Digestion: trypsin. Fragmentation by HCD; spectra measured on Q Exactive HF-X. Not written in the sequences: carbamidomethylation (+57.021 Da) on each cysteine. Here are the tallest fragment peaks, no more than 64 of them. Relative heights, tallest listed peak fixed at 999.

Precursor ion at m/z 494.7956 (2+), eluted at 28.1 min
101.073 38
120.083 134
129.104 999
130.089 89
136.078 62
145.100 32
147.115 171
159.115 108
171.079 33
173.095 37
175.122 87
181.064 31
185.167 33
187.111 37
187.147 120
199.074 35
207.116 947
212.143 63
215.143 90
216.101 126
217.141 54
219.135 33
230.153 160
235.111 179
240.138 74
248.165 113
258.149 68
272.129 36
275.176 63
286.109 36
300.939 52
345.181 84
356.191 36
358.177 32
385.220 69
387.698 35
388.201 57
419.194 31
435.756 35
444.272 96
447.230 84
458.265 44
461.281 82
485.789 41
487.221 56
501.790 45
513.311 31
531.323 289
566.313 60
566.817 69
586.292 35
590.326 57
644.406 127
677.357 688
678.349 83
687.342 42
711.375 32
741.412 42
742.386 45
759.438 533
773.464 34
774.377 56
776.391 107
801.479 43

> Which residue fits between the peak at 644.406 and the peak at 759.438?
Gap: 115.032 | Match: aspartate (D) | Residue mass: 115.027

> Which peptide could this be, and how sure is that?
TKDLPSVTK (99%)

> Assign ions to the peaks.
m/z 147.12: y1
m/z 248.17: y2
m/z 531.32: y5
m/z 644.41: y6
m/z 759.44: y7
m/z 444.27: y8++
m/z 230.15: b2
m/z 345.18: b3
m/z 458.27: b4
m/z 741.41: b7
m/z 129.10: y1-H2O
m/z 130.09: y1-NH3
m/z 513.31: y5-H2O
m/z 435.76: y8-NH3++
m/z 212.14: b2-H2O
m/z 485.79: prec-H2O++

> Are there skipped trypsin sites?
1 in total, after K2.

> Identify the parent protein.
Bifunctional protein FolD (folD, A0A1D2L758, Brochothrix thermosphacta), residues 192 to 200.

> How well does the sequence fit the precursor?
Error in ppm: +16.8 (calculated m/z 494.7873).